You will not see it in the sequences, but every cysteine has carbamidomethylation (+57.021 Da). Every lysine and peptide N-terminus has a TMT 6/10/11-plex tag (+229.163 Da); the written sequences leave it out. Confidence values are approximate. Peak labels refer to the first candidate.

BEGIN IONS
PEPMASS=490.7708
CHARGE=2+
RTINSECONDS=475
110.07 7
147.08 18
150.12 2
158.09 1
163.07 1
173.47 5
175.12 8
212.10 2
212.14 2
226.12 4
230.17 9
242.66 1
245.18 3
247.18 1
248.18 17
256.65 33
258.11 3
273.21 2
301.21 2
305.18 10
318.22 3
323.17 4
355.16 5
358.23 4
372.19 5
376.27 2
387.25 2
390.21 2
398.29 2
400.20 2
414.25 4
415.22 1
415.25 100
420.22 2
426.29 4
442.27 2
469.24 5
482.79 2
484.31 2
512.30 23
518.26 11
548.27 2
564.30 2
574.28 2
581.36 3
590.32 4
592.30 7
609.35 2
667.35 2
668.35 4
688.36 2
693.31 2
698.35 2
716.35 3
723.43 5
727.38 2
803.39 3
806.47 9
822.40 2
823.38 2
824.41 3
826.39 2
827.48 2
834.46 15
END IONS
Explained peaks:
| m/z | ion |
|---|---|
| 147.08 | y1+ |
| 372.19 | y3+ |
| 469.24 | y4+ |
| 301.21 | b1+ |
| 358.23 | b2+ |
| 415.25 | b3+ |
| 512.30 | b4+ |
| 609.35 | b5+ |
| 834.46 | b7+ |
| 258.11 | y2-NH3+ |
| 355.16 | y3-NH3+ |
| 273.21 | a1+ |
| 387.25 | a3+ |
| 484.31 | a4+ |
| 581.36 | a5+ |
| 806.47 | a7+ |
| 212.10 | int GGP |
| 226.12 | int PQ |
| 323.17 | int PPQ |
| 420.22 | int PPPQ |
| 230.17 | intact tag |
Match: AGGPPPQQ
How sure: 0.99
Molecular formula: C40[13C]4H70N11[15N]O13
Theoretical neutral mass: 979.5290 Da
Error: -2.0 ppm
Intensity explained: 55%
Cleavages seen: 6 of 7
Observed mass: 979.527 Da
Order not shown by the fragments: P6-Q7

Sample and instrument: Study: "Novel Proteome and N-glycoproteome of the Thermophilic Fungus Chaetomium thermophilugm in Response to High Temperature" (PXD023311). Species of origin: Thermochaetoides thermophila. Conditions of this sample: strain: CGMCC 3.17990; material: mycelium; medium: CCM medium; time: 3 days growth; temperature: 30, 50 and 55 °C mixed in one TMT set; fraction: 8. Enzymatic digestion was performed using trypsin. MS/MS on Q Exactive Plus, fragmentation by HCD.